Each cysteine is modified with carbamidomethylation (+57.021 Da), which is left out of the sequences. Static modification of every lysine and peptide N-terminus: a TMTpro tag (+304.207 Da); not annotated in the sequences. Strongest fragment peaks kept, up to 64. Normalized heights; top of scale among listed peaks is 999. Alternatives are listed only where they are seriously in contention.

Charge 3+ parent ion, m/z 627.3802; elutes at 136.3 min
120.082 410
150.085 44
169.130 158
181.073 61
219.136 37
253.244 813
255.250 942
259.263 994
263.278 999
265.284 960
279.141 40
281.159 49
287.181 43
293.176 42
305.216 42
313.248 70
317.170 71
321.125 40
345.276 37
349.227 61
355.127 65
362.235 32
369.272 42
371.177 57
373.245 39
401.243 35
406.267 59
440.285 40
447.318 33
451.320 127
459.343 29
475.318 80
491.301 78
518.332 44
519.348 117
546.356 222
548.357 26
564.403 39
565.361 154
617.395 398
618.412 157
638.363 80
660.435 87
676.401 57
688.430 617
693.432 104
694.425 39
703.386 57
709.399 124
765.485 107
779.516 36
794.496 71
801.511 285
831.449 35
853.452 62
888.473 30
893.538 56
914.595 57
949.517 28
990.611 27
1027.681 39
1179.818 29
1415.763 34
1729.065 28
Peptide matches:
1. GLAAALLLCQNK (0.99)
Theoretical neutral mass: 1879.1210 Da | Backbone bonds with an ion: 10 of 11 | Measured neutral mass: 1879.119 Da
Interpreted peaks: {"451.320": "y1", "565.361": "y2", "853.452": "y4", "362.235": "b1", "475.318": "b2", "546.356": "b3", "617.395": "b4", "688.430": "b5", "801.511": "b6", "914.595": "b7", "1027.681": "b8", "676.401": "y3-NH3", "949.517": "y5-NH3", "447.318": "a2", "660.435": "a5", "305.216": "whole tag"}

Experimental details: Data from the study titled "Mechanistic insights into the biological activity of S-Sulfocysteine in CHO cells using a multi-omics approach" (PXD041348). The material is from Cricetulus griseus. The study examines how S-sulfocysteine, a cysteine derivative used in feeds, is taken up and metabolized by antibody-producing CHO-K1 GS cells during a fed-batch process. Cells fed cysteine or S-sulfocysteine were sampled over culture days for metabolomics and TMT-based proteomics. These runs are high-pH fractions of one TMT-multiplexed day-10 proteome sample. Sample details: run type: fraction series; strain: CHO-K1 GS; material: cells; extract: tryptic peptides, high pH reversed-phase fraction; fraction: fraction 4. The peptides result from digestion with trypsin. Run on timsTOF Pro.